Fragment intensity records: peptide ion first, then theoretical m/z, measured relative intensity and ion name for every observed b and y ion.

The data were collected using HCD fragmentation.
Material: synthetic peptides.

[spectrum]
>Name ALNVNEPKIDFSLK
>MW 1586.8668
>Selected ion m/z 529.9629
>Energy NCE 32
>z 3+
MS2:
147.1128		18.0 = y1
185.1284		30.0 = b2
260.1969		8.0 = y2
299.1714		8.0 = b3
347.2289		6.0 = y3
425.7553		1.0 = y7^2+
474.2816		20.0 = y8^2+
494.2973		21.0 = y4
595.8244		24.0 = y10^2+
609.3243		10.0 = y5
645.3586		29.0 = y11^2+
702.3801		100.0 = y12^2+
722.4083		11.0 = y6
758.9221		8.0 = y13^2+
850.5033		3.0 = y7
947.5560		47.0 = y8
1076.5986		8.0 = y9
1190.6416		17.0 = y10

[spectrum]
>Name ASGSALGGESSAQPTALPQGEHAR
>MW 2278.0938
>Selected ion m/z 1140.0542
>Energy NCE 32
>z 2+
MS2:
159.0764		2.0 = b2
175.1190		5.0 = y1
216.0979		2.0 = b3
246.1561		5.0 = y2
303.1299		4.0 = b4
374.1670		8.0 = b5
383.2150		11.0 = y3
487.2511		6.0 = b6
512.2576		3.0 = y4
544.2725		2.0 = b7
569.2791		8.0 = y5
601.2940		2.0 = b8
697.3376		3.0 = y6
730.3366		9.0 = b9
794.3904		100.0 = y7
817.3687		4.0 = b10
896.9323		4.0 = y18^2+
904.4007		2.0 = b11
907.4744		20.0 = y8
953.4743		3.0 = y19^2+
975.4378		4.0 = b12
978.5115		10.0 = y9
1061.0197		1.0 = y22^2+
1079.5592		4.0 = y10
1103.4963		8.0 = b13
1176.6119		88.0 = y11
1304.6705		14.0 = y12
1372.6339		2.0 = b16
1375.7076		10.0 = y13
1462.7397		7.0 = y14
1485.7180		2.0 = b17
1549.7717		10.0 = y15
1678.8143		2.0 = y16
1735.8358		4.0 = y17
1792.8573		12.0 = y18
1905.9413		2.0 = y19

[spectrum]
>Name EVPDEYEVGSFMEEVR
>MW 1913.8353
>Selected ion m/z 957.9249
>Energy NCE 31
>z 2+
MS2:
175.1190		12.0 = y1
229.1183		5.0 = b2
274.1874		14.0 = y2
403.2299		7.0 = y3
532.2725		9.0 = y4
663.3130		9.0 = y5
733.3039		11.0 = b6
810.3815		12.0 = y6
843.8694		13.0 = y14^2+
897.4135		19.0 = y7
954.4349		100.0 = y8
1053.5034		50.0 = y9
1182.5459		46.0 = y10
1345.6093		34.0 = y11
1474.6519		11.0 = y12
1589.6788		7.0 = y13
1686.7316		15.0 = y14

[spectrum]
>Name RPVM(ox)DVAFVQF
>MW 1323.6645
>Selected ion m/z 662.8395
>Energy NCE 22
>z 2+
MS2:
166.0863		8.0 = y1
294.1448		52.0 = y2
393.2133		17.0 = y3
466.7366		49.0 = b8^2+
516.2708		65.0 = b9^2+
540.2817		5.0 = y4
580.3000		31.0 = b10^2+
611.3188		2.0 = y5
615.2919		2.0 = b5
714.3604		10.0 = b6
785.3975		37.0 = b7
932.4658		86.0 = b8
1031.5343		100.0 = b9
1159.5929		9.0 = b10

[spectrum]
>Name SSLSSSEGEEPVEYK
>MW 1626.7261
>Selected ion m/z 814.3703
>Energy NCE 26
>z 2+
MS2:
147.1128		18.0 = y1
175.0713		25.0 = b2
288.1554		34.0 = b3
310.1761		55.0 = y2
375.1874		45.0 = b4
439.2187		33.0 = y3
462.2195		7.0 = b5
538.2871		4.0 = y4
549.2515		4.0 = b6
583.7642		4.0 = y10^2+
627.2802		5.0 = y11^2+
635.3399		100.0 = y5
670.7963		8.0 = y12^2+
678.2941		7.0 = b7
727.3383		14.0 = y13^2+
735.3156		3.0 = b8
764.3825		29.0 = y6
864.3582		5.0 = b9
893.4251		14.0 = y7
950.4465		90.0 = y8
993.4007		11.0 = b10
1079.4891		39.0 = y9
1166.5211		52.0 = y10
1189.5219		5.0 = b12
1253.5532		53.0 = y11
1318.5645		4.0 = b13
1340.5852		56.0 = y12
1453.6693		3.0 = y13
1481.6278		2.0 = b14

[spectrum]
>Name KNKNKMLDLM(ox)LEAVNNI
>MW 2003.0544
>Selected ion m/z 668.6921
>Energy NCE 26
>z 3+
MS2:
132.1019		13.0 = y1
246.1448		23.0 = y2
360.1878		9.0 = y3
371.2401		2.0 = b3
372.7129		1.0 = b6^2+
429.2549		2.0 = b7^2+
485.2831		1.0 = b4
486.7684		3.0 = b8^2+
543.3104		4.0 = b9^2+
613.3780		2.0 = b5
616.8281		12.0 = b10^2+
673.3702		17.0 = b11^2+
737.8915		38.0 = b12^2+
744.4185		2.0 = b6
773.4100		100.0 = b13^2+
822.9442		70.0 = b14^2+
857.5026		4.0 = b7
879.9657		49.0 = b15^2+
936.9871		27.0 = b16^2+
938.4870		12.0 = y16^2+
972.5295		3.0 = b8
1085.6135		1.0 = b9
1232.6489		1.0 = b10

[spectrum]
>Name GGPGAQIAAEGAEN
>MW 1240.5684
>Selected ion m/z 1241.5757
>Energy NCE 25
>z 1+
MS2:
262.1034		2.0 = y2
340.1616		9.0 = b5
390.1619		5.0 = y4
468.2201		22.0 = b6
519.2045		6.0 = y5
581.3042		69.0 = b7
590.2416		15.0 = y6
652.3413		85.0 = b8
661.2787		35.0 = y7
723.3784		72.0 = b9
774.3629		29.0 = y8
852.4210		100.0 = b10
902.4214		15.0 = y9
909.4424		33.0 = b11
973.4585		3.0 = y10
980.4796		69.0 = b12
1109.5222		91.0 = b13
1127.5327		58.0 = y12
1184.5542		3.0 = y13